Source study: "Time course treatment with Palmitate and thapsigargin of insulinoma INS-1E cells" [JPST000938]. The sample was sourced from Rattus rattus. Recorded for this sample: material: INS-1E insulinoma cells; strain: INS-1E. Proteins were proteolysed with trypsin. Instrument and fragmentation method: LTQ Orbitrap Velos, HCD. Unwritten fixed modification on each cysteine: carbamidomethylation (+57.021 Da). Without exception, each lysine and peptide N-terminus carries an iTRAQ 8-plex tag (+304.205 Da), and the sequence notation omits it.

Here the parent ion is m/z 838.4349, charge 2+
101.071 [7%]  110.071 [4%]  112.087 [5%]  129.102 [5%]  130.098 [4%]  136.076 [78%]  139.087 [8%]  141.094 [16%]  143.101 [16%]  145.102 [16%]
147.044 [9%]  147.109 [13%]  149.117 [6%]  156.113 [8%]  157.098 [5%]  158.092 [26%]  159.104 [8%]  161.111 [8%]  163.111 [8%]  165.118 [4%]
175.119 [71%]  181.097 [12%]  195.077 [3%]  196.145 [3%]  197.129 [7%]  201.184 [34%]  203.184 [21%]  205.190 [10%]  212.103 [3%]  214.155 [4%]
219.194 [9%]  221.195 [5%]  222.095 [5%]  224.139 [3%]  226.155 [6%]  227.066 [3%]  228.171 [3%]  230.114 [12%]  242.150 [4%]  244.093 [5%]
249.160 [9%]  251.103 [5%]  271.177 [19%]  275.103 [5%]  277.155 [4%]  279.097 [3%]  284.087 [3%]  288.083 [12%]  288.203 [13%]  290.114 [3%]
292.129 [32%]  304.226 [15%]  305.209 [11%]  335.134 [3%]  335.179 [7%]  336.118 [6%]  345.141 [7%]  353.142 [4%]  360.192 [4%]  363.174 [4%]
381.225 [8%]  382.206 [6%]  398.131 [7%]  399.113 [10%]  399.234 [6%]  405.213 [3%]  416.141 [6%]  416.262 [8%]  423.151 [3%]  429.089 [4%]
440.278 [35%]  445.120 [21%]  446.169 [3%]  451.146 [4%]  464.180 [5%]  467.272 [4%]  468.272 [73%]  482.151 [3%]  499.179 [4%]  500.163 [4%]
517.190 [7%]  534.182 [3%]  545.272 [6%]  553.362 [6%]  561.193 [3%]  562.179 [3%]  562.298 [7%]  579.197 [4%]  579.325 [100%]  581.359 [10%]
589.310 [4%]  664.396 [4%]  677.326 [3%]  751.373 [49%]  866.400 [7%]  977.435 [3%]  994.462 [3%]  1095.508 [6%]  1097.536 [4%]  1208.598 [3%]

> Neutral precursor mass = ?
1674.855 Da, i.e. (m/z − 1.00728) × 2.

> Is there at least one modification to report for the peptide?
Yes, report deamidation on N5.

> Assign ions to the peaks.
175.119: y1
288.203: y2
416.262: y3
579.325: y4
751.373: y6
866.400: y7
994.462: y8
1095.508: y9
1208.598: y10
468.272: b1
581.359: b2
1097.536: b7
158.092: y1-NH3
271.177: y2-NH3
399.234: y3-NH3
562.298: y4-NH3
677.326: y5-NH3
977.435: y8-NH3
664.396: b3-H2O
440.278: a1
553.362: a2
212.103: internal TQ-H2O
214.155: internal QL-CO
230.114: internal TQ
242.150: internal QL
244.093: internal QN(+0.98)
251.103: internal DY-CO
279.097: internal DY
288.083: internal N(+0.98)GD
292.129: internal YQ
336.118: internal GDY
345.141: internal TQN(+0.98)
405.213: internal YQL
416.141: internal QN(+0.98)GD
451.146: internal N(+0.98)GDY
464.180: internal GDYQ
101.071: imm. Q
112.087: imm. R-NH3
136.076: imm. Y
305.209: cleaved tag

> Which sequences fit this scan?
{"YITQN(+0.98)GDYQLR": 0.99}